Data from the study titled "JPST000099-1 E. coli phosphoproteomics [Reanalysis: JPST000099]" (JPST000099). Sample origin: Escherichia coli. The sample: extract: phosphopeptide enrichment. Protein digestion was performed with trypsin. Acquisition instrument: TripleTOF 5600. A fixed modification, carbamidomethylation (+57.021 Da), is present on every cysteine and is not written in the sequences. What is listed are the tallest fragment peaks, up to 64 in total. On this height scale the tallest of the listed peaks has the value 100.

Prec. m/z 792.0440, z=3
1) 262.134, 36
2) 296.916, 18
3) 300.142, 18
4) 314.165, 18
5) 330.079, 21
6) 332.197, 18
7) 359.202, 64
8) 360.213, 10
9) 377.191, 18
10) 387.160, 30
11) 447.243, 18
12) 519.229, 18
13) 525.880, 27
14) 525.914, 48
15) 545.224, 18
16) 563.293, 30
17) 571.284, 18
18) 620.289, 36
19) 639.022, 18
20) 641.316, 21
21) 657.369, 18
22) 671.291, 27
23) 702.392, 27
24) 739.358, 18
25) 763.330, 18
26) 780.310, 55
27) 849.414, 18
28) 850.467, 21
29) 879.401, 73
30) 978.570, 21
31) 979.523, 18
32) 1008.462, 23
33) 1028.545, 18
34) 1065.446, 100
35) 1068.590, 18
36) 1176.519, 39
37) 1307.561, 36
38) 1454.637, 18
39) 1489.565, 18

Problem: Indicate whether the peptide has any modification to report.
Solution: No modifications to list.

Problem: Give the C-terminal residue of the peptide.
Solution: R = arginine.

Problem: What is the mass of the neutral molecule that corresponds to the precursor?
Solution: It comes to 2373.110 Da, via (m/z − 1.00728) × 3.

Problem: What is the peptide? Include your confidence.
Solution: {"ALEGFALFAFNQGEVCTCPSR": "99%"}

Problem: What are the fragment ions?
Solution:
| m/z | ion |
|---|---|
| 359.202 | y3 |
| 519.229 | y4 |
| 620.289 | y5 |
| 780.310 | y6 |
| 1065.446 | y9 |
| 1307.561 | y11 |
| 1454.637 | y12 |
| 763.330 | y13(2+) |
| 314.165 | b3 |
| 702.392 | b7 |
| 571.284 | b6-H2O |
| 332.197 | internal FAL |

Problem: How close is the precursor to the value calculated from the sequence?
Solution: That is an error of +9.3 ppm, since the calculated m/z is 792.0367.

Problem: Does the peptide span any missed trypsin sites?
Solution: None were missed.

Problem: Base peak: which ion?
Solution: Ion: y9. m/z: 1065.446. Corresponds to the last 9 residues (GEVCTCPSR), charge 1+.